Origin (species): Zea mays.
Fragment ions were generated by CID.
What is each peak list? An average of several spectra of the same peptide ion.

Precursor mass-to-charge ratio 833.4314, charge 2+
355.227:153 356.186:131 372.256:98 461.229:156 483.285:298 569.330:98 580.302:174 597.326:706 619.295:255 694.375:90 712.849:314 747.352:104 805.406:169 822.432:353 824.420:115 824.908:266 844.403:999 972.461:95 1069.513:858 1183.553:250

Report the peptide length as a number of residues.
Number of residues: 15.

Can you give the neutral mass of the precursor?
1664.848 Da, i.e. (m/z − 1.00728) × 2.

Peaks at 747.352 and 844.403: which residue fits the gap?
The step is 97.051; proline (P) has residue mass 97.053 and matches it.

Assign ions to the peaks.
mz,ion
844.403,y8
1069.513,y10
597.326,b5
822.432,b7
712.849,y13++
483.285,b4
824.908,precursor-NH3++
619.295,y6
1183.553,y11
580.302,b5-NH3
805.406,b7-NH3
461.229,y4
355.227,b3
356.186,int LQN
824.420,precursor-H2O++
747.352,y7
569.330,a5
972.461,y9
694.375,b6

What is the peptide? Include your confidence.
IQLQNPQPQGTGEQK (99%)

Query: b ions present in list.
b3, b4, b5, b6 and b7.